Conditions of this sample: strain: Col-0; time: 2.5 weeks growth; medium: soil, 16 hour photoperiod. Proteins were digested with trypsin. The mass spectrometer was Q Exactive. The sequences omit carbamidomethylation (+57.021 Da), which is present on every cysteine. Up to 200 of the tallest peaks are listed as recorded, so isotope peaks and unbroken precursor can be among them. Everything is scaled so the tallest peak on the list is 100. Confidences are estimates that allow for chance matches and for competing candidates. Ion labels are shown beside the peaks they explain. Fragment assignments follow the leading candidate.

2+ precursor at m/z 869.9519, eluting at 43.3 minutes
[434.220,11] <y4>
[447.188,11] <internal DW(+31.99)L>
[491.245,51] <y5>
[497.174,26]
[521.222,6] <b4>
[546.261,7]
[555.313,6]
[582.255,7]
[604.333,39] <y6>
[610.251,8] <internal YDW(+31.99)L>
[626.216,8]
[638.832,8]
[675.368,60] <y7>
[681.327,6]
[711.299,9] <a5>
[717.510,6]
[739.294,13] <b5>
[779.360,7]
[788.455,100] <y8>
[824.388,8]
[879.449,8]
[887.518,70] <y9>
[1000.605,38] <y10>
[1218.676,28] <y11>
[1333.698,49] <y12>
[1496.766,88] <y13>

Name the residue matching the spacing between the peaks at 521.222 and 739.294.
The two peaks differ by 218.072; this matches tryptophan (W) with dioxidation, residue mass 218.069.

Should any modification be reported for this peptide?
The answer is yes: dioxidation on W5.

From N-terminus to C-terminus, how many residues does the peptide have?
15 amino acid residues.

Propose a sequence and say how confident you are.
IEYDW(+31.99)LVLALGAESK
Conf.: good, 90%
Other contenders: none close

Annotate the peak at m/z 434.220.
m/z 434.220 is y4: the last 4 residues (AESK), charge 1+.

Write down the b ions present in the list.
b4 and b5.